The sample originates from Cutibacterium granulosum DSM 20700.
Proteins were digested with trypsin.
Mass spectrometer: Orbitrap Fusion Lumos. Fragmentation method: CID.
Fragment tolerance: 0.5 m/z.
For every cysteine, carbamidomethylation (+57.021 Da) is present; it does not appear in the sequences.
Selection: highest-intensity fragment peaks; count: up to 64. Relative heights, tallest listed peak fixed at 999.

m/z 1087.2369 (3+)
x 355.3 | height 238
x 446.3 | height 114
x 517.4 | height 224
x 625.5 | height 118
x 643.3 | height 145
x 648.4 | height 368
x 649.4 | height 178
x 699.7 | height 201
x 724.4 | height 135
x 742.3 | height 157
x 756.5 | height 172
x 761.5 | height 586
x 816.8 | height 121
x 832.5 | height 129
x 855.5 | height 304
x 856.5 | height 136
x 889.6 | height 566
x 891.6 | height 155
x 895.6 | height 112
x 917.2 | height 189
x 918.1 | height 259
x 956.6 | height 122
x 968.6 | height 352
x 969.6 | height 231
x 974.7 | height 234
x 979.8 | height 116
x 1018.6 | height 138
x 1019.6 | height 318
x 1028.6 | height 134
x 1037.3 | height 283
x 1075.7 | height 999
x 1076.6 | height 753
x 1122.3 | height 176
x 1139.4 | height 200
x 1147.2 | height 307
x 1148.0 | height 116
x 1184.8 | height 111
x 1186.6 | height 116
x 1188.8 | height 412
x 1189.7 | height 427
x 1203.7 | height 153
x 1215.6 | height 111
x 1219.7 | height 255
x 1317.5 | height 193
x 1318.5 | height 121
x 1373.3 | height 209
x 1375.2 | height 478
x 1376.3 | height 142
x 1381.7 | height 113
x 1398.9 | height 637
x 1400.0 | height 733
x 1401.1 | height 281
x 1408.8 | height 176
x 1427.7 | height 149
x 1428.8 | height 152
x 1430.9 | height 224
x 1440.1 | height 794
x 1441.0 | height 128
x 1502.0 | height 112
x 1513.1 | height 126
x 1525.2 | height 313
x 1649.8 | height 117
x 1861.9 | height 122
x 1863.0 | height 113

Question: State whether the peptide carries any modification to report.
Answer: Negative.

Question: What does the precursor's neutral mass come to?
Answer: Result 3258.689 Da; calc: (m/z − 1.00728) × 3.

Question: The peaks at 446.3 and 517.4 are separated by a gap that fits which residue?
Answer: Observed 71.1, residue mass 71.0, matched to alanine (A).

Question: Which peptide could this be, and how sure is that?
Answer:
  VLGIEDDLIDTENPSHLPIIGEGALMAALSR, probability 99%

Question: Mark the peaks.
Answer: y4 (446.3); y5 (517.4); y6 (648.4); y6 13C (649.4); b7-H2O (724.4); y15(2+) (756.5); y7 (761.5); y8 (832.5); b8 (855.5); b8 13C (856.5); y9 (889.6); y18(2+) or y26(3+) (917.2); b9 (968.6); b9 13C (969.6); y10 (1018.6); y11 (1075.7); y11 13C (1076.6); b11 (1184.8); b22(2+) (1186.6); y12 (1188.8); y25(2+) (1317.5); y26(2+) (1375.2); y14 (1398.9); b13 (1427.7); b13 13C (1428.8); b17 (1861.9); b17 13C (1863.0)